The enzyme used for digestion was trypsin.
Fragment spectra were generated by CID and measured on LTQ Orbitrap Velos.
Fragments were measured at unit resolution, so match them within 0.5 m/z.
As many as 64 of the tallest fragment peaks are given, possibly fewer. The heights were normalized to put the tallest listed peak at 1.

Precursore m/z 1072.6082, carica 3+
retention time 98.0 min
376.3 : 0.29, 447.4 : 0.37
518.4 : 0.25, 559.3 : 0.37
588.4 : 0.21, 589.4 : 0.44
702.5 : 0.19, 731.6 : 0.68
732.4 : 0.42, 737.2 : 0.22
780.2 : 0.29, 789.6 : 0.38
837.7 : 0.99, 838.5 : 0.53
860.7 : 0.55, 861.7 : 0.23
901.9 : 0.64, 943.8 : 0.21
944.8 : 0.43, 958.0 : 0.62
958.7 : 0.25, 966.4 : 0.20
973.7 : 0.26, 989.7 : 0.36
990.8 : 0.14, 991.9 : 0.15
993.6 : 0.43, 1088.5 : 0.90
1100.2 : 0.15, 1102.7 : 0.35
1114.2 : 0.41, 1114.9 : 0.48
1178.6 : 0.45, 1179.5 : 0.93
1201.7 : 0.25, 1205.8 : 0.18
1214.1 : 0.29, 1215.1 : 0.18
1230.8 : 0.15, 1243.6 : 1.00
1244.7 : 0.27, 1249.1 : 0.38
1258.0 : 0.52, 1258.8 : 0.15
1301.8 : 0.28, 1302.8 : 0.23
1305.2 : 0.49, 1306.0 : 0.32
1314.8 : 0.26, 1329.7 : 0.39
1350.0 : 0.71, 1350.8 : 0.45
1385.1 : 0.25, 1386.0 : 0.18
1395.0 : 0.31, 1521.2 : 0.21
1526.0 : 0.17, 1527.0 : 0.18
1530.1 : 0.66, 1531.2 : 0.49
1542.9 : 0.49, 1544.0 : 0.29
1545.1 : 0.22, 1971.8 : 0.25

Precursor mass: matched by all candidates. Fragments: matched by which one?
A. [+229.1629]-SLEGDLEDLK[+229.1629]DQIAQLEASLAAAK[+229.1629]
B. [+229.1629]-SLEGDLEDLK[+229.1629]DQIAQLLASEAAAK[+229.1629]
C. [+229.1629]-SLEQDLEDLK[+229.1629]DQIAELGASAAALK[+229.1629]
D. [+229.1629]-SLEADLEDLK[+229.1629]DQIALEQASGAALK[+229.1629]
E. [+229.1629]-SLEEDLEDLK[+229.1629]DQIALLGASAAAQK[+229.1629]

A: [+229.1629]-SLEGDLEDLK[+229.1629]DQIAQLEASLAAAK[+229.1629]. Series b and y, matched ions: 30 for A, 25 for B, 11 for C, 6 for D and 4 for E.

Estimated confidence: very high, 99%
Identified fragments: 376.3 y(1), 447.4 y(2), 518.4 y(3), 589.4 y(4), 702.5 y(5), 789.6 y(6), 860.7 y(7), 989.7 y(8), 1102.7 y(9), 1230.8 y(10), 1301.8 y(11), 1542.9 y(13), 1243.6 y(19)++, 1329.7 y(21)++, 559.3 b(3), 731.6 b(5), 973.7 b(7), 1088.5 b(8), 1201.7 b(9), 780.2 b(10)++, 837.7 b(11)++, 901.9 b(12)++, 958.0 b(13)++, 993.6 b(14)++, 1114.2 b(16)++, 1178.6 b(17)++, 1214.1 b(18)++, 1258.0 b(19)++, 1350.0 b(21)++, 588.4 a(4), 1385.1 b(22)++ or y(22)-H2O++, 732.4 b(5) 13C, 861.7 y(7) 13C, 990.8 y(8) 13C, 1302.8 y(11) 13C, 1544.0 y(13) 13C